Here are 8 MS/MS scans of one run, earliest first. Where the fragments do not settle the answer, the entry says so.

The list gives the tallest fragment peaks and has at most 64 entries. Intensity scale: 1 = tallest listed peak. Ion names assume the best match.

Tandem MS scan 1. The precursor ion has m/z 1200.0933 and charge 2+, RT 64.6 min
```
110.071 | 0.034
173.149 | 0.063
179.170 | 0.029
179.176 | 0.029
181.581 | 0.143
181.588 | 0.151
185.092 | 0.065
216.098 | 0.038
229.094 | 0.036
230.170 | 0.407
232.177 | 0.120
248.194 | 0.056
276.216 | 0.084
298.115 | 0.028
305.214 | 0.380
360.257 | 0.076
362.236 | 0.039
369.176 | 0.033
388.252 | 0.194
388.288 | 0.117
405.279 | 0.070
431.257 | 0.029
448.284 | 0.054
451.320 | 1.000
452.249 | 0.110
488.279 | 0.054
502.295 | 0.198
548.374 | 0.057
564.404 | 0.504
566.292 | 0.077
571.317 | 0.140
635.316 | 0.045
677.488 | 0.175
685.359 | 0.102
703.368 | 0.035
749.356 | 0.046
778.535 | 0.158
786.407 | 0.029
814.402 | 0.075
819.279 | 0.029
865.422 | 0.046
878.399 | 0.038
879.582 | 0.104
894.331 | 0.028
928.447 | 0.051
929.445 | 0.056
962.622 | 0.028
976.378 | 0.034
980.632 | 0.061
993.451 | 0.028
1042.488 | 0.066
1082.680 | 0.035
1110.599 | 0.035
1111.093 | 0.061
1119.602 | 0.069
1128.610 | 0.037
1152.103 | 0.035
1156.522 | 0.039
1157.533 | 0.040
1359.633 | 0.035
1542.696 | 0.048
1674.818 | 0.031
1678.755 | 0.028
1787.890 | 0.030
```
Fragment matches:
cleaved tag	305.214
y1	451.320
b1	452.249
b2-CH4SO	502.295
y2	564.404
b2	566.292
b3-H3PO4	635.316
y3	677.488
b4-H3PO4	749.356
y4	778.535
b5-H3PO4	878.399
y5	879.582
y6-H2O	962.622
b5	976.378
y6	980.632
Top candidate: [TMTpro]-M[Oxidation]NS[Phospho]NENNNTTTTIIK[TMTpro]
Confidence in the match: almost certain, 99%
Other candidates: none
Precursor mass error: +1.0 ppm
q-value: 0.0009

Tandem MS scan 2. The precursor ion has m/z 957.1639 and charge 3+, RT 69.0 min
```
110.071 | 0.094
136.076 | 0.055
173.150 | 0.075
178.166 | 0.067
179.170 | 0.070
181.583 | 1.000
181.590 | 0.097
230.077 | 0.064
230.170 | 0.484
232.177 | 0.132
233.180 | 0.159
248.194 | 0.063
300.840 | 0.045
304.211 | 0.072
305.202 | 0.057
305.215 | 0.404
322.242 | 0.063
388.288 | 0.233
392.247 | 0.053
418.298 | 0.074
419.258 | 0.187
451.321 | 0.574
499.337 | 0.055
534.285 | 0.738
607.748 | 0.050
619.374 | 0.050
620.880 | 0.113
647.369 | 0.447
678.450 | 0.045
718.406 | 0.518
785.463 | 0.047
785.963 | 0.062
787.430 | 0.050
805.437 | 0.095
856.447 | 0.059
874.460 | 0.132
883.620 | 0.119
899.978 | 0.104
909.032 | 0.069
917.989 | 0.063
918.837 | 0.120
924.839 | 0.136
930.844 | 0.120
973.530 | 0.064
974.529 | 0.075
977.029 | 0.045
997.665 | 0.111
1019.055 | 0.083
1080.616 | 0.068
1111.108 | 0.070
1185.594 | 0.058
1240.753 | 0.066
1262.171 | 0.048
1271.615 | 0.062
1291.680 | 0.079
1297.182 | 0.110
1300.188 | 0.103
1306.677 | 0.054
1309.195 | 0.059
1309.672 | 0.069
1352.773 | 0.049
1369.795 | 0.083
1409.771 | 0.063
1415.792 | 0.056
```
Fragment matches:
int. ND	230.077
cleaved tag	305.215
b1	419.258
y1	451.321
y3^2+	499.337
b2	534.285
a3	619.374
y5^2+	620.880
b3	647.369
b4	718.406
y8^2+	785.463
y8^2+ isotope	785.963
b5-H2O	787.430
b5	805.437
b6-H3PO4	874.460
y2	883.620
b7-H3PO4	973.530
b7-H3PO4 isotope	974.529
y3	997.665
y5	1240.753
y6-NH3	1352.773
y6	1369.795
Top candidate: [TMTpro]-NDLASS[Phospho]VNDSIENENK[TMTpro]K[TMTpro]
Confidence in the match: highly likely, 90%
Other candidates: [TMTpro]-NDLASSVNDS[Phospho]IENENK[TMTpro]K[TMTpro] [less likely, 5%]
Precursor mass error: +0.4 ppm
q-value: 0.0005

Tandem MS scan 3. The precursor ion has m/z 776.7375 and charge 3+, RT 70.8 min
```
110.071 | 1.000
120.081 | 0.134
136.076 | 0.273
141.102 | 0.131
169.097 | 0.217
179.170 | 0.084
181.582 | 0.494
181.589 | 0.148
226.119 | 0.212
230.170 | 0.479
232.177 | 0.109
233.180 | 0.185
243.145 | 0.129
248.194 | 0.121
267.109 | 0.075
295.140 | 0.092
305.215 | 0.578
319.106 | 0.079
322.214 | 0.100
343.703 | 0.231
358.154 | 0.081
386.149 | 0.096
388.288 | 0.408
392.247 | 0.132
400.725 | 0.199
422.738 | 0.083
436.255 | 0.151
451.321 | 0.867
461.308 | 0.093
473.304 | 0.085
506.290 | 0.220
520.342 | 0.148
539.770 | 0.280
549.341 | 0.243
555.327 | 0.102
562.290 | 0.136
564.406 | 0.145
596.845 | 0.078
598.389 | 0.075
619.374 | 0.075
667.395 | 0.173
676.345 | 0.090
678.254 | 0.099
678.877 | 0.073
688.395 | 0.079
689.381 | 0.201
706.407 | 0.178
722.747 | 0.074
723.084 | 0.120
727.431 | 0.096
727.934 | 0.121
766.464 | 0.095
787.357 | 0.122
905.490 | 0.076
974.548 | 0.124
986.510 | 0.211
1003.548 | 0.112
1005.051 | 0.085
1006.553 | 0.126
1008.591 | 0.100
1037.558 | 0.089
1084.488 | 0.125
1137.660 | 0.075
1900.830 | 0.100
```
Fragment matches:
immonium H	110.071
cleaved tag	305.215
b1	392.247
y1	451.321
b2-H2O	473.304
b8-H3PO4^2+	562.290
y3	667.395
b10-H3PO4^2+	676.345
y9-NH3^2+	678.877
b4-H3PO4	689.381
y4	766.464
b4	787.357
b7-H3PO4	986.510
y6	1008.591
b7	1084.488
Top candidate: [TMTpro]-SVS[Phospho]EPAEHVEIVSEK[TMTpro]
Confidence in the match: almost certain, 98%
Other candidates: none
Precursor mass error: -0.0 ppm
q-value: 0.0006

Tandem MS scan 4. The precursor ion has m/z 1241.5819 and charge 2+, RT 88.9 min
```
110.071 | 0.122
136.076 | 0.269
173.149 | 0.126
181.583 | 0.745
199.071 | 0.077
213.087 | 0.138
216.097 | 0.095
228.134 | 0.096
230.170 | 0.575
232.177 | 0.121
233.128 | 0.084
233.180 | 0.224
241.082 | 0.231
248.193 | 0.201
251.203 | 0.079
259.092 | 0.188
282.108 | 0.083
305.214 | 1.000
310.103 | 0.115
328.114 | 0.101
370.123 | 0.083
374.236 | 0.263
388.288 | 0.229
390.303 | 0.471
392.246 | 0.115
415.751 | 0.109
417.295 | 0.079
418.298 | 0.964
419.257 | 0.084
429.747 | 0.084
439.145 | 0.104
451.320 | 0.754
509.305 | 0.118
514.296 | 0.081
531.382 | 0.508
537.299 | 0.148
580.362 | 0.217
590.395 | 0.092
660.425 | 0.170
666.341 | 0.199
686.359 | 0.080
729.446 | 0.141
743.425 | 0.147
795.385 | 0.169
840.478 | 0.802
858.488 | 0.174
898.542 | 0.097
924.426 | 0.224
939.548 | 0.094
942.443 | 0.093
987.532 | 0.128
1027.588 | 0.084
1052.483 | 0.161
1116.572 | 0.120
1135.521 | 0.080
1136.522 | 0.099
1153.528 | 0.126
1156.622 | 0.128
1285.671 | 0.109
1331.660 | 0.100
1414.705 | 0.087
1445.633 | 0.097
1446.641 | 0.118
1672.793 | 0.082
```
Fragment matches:
immonium Y	136.076
cleaved tag	305.214
y1	451.320
b2-H3PO4	537.299
y2	580.362
b3-H3PO4	666.341
y3	743.425
b4-H3PO4	795.385
y4	840.478
b5-H3PO4	924.426
y5	939.548
b6-H3PO4	1052.483
b7-H3PO4	1153.528
b9-H3PO4	1445.633
b9-H3PO4 isotope	1446.641
Top candidate: [TMTpro]-S[Phospho]YEEEQTYEVPYEK[TMTpro]
Confidence in the match: almost certain, 99%
Other candidates: none
Precursor mass error: +0.3 ppm

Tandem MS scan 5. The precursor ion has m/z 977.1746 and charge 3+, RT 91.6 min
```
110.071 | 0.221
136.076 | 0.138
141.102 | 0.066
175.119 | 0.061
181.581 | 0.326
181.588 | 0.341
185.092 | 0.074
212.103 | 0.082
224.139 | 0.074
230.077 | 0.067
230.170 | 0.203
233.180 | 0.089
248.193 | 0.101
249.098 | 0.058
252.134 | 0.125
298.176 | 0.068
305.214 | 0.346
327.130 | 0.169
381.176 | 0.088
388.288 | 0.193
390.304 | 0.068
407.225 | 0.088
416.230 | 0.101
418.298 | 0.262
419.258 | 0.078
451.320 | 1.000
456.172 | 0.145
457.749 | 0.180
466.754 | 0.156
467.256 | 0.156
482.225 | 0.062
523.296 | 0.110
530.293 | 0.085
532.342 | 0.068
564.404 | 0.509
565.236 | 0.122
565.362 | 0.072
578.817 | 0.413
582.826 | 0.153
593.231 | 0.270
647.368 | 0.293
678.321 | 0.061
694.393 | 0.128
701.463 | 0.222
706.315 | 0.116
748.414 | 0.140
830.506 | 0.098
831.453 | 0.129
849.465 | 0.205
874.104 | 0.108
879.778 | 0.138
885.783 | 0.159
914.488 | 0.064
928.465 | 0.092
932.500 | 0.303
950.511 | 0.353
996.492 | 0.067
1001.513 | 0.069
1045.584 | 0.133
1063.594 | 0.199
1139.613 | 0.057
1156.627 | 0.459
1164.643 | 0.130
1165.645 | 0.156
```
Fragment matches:
immonium H	110.071
int. PN	212.103
int. ND	230.077
cleaved tag	305.214
int. PND	327.130
a1	390.304
b1	418.298
y1	451.320
int. PNDE	456.172
y6^2+	530.293
b2	532.342
y2	564.404
y7^2+	578.817
int. PNDEH	593.231
b3	647.368
y3	701.463
int. PNDEHI	706.315
b4	748.414
y4	830.506
b5-H2O	831.453
b5	849.465
b6-H2O	932.500
b6	950.511
b7-H2O	1045.584
b7	1063.594
y7	1156.627
b8	1164.643
b8 isotope	1165.645
Top candidate: [TMTpro]-INDTTTITTS[Phospho]VEIPNDEHIK[TMTpro]
Confidence in the match: more likely than not, 70%
Other candidates: [TMTpro]-INDTTTITT[Phospho]SVEIPNDEHIK[TMTpro] [less likely, 25%]

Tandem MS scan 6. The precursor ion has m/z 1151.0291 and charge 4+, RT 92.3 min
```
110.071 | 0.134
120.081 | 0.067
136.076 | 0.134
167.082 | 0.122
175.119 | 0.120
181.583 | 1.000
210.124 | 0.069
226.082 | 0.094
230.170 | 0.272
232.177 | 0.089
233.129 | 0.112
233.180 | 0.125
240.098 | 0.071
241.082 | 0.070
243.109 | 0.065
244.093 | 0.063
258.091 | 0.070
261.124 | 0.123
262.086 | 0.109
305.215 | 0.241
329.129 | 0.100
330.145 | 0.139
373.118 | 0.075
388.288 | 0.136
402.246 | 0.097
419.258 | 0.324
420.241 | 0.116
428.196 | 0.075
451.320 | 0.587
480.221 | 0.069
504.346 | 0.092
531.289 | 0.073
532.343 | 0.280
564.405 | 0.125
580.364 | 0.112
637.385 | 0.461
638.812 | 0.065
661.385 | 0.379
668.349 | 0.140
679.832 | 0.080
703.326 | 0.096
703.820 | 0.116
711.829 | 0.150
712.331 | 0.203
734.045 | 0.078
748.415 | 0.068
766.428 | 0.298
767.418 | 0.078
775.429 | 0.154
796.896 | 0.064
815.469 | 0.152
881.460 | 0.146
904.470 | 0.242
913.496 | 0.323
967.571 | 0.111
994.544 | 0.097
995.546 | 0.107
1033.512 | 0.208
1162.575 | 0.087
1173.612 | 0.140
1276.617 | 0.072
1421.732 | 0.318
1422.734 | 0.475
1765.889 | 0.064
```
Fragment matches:
immonium H	110.071
y1	175.119
cleaved tag	305.215
int. PC[Carbamidomethyl]A	329.129
y3	402.246
b1	419.258
int. VPC[Carbamidomethyl]A	428.196
int. HNEV	480.221
a2	504.346
y4	531.289
b2	532.343
b3	661.385
y5	668.349
y6	767.418
b4	775.429
y7	881.460
b5	904.470
y8	994.544
y8 isotope	995.546
b6	1033.512
y12	1421.732
y12 isotope	1422.734
Top candidate: [TMTpro]-NIENEEQNM[Oxidation]LINS[Phospho]EIENDGNHNEVPC[Carbamidomethyl]AVINVHENIR
Confidence in the match: highly likely, 90%
Other candidates: none
Precursor mass error: -1.0 ppm
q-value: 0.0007

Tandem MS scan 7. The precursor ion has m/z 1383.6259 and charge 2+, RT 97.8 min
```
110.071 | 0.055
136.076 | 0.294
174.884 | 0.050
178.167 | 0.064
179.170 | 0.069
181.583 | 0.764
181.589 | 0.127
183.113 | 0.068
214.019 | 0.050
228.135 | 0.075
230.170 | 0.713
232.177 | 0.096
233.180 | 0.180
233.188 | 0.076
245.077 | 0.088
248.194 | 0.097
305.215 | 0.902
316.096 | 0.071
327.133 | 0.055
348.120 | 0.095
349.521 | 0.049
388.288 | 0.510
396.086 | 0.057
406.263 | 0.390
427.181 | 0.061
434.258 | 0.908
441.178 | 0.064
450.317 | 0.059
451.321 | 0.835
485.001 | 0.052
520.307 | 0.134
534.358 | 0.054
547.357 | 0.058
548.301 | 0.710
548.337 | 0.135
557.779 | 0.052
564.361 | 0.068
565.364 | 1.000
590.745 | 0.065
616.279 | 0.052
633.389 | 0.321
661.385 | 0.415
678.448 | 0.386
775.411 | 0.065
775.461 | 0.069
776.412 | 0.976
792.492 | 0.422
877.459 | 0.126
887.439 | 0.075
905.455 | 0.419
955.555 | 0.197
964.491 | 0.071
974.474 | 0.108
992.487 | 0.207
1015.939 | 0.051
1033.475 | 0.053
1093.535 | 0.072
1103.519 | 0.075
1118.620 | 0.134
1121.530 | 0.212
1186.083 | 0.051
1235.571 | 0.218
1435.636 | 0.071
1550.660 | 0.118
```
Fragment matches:
immonium Y	136.076
int. NL	228.135
int. DE	245.077
cleaved tag	305.215
int. YY	327.133
a1	406.263
b1	434.258
int. YYN	441.178
y1	451.321
a2	520.307
y2-H2O	547.357
b2	548.301
y2-NH3	548.337
y2	565.364
a3	633.389
b3	661.385
y3	678.448
y4-NH3	775.461
b4	776.412
y4	792.492
a5	877.459
b5-H2O	887.439
b5	905.455
y5	955.555
a6	964.491
b6-H2O	974.474
b6	992.487
a7	1093.535
b7-H2O	1103.519
y6	1118.620
b7	1121.530
b8	1235.571
b10-H3PO4	1435.636
b11-H3PO4	1550.660
Top candidate: [TMTpro]-ENLDESENMS[Phospho]DYYNINK[TMTpro]
Confidence in the match: almost certain, 99%
Other candidates: none
Precursor mass error: -0.6 ppm
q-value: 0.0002

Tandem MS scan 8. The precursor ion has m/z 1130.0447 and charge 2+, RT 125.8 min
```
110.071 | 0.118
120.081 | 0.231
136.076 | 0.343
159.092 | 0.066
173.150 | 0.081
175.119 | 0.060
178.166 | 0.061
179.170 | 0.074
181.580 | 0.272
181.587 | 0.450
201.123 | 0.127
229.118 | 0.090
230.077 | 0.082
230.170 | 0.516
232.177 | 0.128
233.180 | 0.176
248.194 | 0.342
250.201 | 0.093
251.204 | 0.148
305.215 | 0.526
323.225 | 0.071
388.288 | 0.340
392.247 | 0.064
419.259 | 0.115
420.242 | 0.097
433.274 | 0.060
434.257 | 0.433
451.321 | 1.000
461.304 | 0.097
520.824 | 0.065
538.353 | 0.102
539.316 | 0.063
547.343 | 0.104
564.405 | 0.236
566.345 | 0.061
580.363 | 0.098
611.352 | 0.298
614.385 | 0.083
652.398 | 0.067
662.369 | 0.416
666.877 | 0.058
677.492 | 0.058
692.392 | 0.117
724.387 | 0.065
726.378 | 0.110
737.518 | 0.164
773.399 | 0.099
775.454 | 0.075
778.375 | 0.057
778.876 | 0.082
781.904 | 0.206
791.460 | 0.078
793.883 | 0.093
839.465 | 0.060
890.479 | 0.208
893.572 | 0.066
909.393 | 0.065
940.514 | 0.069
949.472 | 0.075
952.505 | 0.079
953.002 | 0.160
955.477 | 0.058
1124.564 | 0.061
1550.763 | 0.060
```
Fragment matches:
immonium F	120.081
cleaved tag	305.215
b1	434.257
y1	451.321
b2	547.343
y2	611.352
b3	662.369
y3	726.378
b4	775.454
y4	839.465
b5	890.479
y5	940.514
y7-H3PO4	1124.564
b11-H3PO4	1550.763
Top candidate: [TMTpro]-EIDIDFS[Phospho]DTLDC[Carbamidomethyl]K[TMTpro]
Confidence in the match: almost certain, 98%
Other candidates: none
Precursor mass error: +3.3 ppm

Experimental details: Species: Plasmodium falciparum 3D7. The study examines how stimulation loop phosphorylation (T695) and cGMP binding regulate the Plasmodium falciparum cGMP-dependent protein kinase PKG during egress. Schizonts from a PKG-GFP control line and rapamycin-treated T695A and T695E mutant lines were synchronised with compound 2, released for 15 minutes, and profiled by TMTpro 18-plex phosphoproteomics. All conditions are mixed in each run. Saponin-lysed schizonts, urea extraction, LysC/trypsin digestion, TMTpro 18-plex labelling, SMOAC (TiO2 and Fe-NTA) phosphopeptide enrichment, high-pH reversed-phase fractionation; nanoLC on 50 cm EASY-Spray column, Orbitrap DDA with HCD MS2 and SPS MS3. Sample conditions: strain: 3D7; material: schizonts; treatment: compound 2 for 2 h then washout for 15 min; extract: phosphopeptides (SMOAC TiO2 and Fe-NTA), high pH reversed-phase fraction; tmt mix: PKG-GFP control, pkg T695A and pkg T695E lines (rapamycin treated), 3 biological x 2 technical replicates; fraction: 4. Proteolytic enzyme: trypsin. Measured on Orbitrap Eclipse (HCD).